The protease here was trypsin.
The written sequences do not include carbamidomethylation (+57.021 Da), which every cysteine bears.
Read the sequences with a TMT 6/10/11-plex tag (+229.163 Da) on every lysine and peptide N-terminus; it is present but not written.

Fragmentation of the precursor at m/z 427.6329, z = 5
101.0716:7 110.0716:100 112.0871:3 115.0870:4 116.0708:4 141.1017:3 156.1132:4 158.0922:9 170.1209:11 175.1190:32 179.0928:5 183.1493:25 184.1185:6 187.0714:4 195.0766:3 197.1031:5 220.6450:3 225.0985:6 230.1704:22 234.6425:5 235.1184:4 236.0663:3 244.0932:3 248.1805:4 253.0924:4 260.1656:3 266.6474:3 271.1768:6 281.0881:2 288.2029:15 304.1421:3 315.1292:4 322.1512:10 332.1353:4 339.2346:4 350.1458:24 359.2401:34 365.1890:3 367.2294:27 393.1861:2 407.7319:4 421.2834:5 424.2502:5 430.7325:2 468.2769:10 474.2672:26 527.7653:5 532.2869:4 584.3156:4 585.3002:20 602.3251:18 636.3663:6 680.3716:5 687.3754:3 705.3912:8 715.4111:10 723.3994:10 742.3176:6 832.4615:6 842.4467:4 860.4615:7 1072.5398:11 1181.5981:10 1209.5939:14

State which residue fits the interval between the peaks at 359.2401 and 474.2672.
Subtraction gives 115.0271, which matches the residue mass of aspartate (D) (115.0269).

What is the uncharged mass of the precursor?
Computed: 2133.128 Da. Method: (m/z − 1.00728) × 5.

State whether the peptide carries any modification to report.
No, none.

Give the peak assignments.
  175.1190 y1+
  288.2029 y2+
  359.2401 y3+
  474.2672 y4+
  602.3251 y5+
  715.4111 y6+
  367.2294 b1+
  184.1185 b1++
  468.2769 b2+
  234.6425 b2++
  636.3663 b4+
  723.3994 b5+
  860.4615 b6+
  430.7325 b6++
  1072.5398 b8+
  1209.5939 b9+
  158.0922 y1-NH3+
  271.1768 y2-NH3+
  584.3156 y5-H2O+
  585.3002 y5-NH3+
  705.3912 b5-H2O+
  842.4467 b6-H2O+
  527.7653 b8-H2O++
  339.2346 a1+
  832.4615 a6+
  1181.5981 a9+
  187.0714 int(DA)
  197.1031 int(SH-CO)
  225.0985 int(SH)
  235.1184 int(HP)
  244.0932 int(QD)
  253.0924 int(DH)
  304.1421 int(SHP-H2O)
  315.1292 int(QDA)
  322.1512 int(SHP)
  350.1458 int(HPD)
  393.1861 int(PASH)
  101.0716 imm(Q)
  110.0716 imm(H)
  112.0871 imm(R-NH3)
  230.1704 cleaved tag

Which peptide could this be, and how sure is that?
HTPASHPDHPLLQDALR
Certainty: almost certain, 99%

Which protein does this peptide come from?
Breakpoint cluster region protein (BCR, P11274), residues 663 to 679.